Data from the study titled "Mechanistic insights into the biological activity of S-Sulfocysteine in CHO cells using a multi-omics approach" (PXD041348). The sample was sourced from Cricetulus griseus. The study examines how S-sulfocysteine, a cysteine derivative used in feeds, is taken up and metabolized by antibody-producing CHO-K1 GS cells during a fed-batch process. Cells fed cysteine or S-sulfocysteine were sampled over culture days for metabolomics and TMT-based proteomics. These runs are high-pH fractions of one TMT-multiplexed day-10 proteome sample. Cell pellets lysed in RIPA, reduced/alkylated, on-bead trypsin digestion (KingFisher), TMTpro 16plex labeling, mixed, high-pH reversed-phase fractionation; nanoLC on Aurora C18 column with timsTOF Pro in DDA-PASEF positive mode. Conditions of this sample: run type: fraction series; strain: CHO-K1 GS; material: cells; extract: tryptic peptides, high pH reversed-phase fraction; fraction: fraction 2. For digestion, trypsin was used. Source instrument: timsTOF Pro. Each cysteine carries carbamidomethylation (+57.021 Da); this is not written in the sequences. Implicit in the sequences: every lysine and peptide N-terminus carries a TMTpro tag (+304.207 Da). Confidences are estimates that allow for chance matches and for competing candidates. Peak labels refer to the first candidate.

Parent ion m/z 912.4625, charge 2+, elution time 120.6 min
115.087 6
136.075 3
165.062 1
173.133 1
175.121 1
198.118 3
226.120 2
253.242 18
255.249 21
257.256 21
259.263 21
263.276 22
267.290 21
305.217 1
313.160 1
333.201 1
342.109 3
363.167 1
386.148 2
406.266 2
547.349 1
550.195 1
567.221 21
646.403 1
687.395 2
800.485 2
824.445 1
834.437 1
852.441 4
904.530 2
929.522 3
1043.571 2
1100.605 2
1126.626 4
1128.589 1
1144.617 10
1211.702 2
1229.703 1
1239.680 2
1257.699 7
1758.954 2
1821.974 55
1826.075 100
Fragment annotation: imm. Y (136.075) | y2 (342.109) | b1 (406.266) | y4-NH3 (550.195) | y4 (567.221) | b4 (687.395) | b5 (800.485) | b6 (929.522) | b7 (1043.571) | b8-H2O (1126.626) | b8 (1144.617) | a9 (1229.703) | b9-H2O (1239.680) | b9 (1257.699)
Plausible peptides:
  TPPSLENTLPQCY, 99%
PTMs: only the fixed ones
Formula: C74[13C]7H127N17[15N]2O26S
Calculated monoisotopic mass: 1822.9096 Da
Mass error: +0.5 ppm
Matched intensity: 16%
Bond coverage: 8 of 12
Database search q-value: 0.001
Taxon: Cricetulus griseus